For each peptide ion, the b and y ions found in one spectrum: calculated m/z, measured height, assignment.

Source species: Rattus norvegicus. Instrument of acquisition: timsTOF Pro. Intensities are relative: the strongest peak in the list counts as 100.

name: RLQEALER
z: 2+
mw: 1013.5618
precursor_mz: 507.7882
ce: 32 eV
mz_array: [304.162, 398.251, 488.283, 527.294, 598.331, 617.325, 711.415, 745.384, 840.457, 858.468]
intensity_array: [56, 17, 81, 60, 61, 26, 49, 63, 100, 63]
label: ["y2+", "b3+", "y4+", "b4+", "b5+", "y5+", "b6+", "y6+", "b7+", "y7+"]

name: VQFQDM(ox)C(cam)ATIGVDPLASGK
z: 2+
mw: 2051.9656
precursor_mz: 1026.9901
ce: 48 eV
mz_array: [503.261, 572.340, 687.367, 786.436, 843.457, 956.541, 1057.589, 1210.523, 1267.545]
intensity_array: [86, 100, 39, 61, 55, 18, 43, 35, 12]
label: ["b4+", "y6+", "y7+", "y8+", "y9+", "y10+", "y11+", "b10+", "b11+"]

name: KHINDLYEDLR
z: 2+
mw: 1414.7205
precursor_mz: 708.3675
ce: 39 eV
mz_array: [266.161, 288.203, 379.245, 493.288, 608.315, 808.420, 923.447, 1013.505, 1037.490, 1128.532, 1150.574]
intensity_array: [81, 57, 100, 38, 66, 45, 31, 37, 63, 20, 66]
label: ["b2+", "y2+", "b3+", "b4+", "b5+", "y6+", "y7+", "b8+", "y8+", "b9+", "y9+"]

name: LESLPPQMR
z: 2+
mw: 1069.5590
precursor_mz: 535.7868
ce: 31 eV
mz_array: [243.134, 330.166, 434.218, 531.271, 628.324, 741.408, 828.440, 957.482]
intensity_array: [16, 34, 33, 35, 100, 52, 28, 20]
label: ["b2+", "b3+", "y3+", "y4+", "y5+", "y6+", "y7+", "y8+"]

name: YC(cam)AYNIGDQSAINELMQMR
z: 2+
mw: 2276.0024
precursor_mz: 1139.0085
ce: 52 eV
mz_array: [324.101, 395.138, 434.218, 558.202, 565.258, 672.245, 678.343, 785.329, 807.385, 921.428, 957.377, 1085.436, 1105.549, 1172.468, 1192.581, 1243.505, 1320.640, 1356.589, 1492.688]
intensity_array: [100, 55, 68, 9, 41, 45, 31, 49, 47, 66, 33, 27, 95, 11, 26, 44, 61, 23, 54]
label: ["b2+", "b3+", "y3+", "b4+", "y4+", "b5+", "y5+", "b6+", "y6+", "y7+", "b8+", "b9+", "y9+", "b10+", "y10+", "b11+", "y11+", "b12+", "y13+"]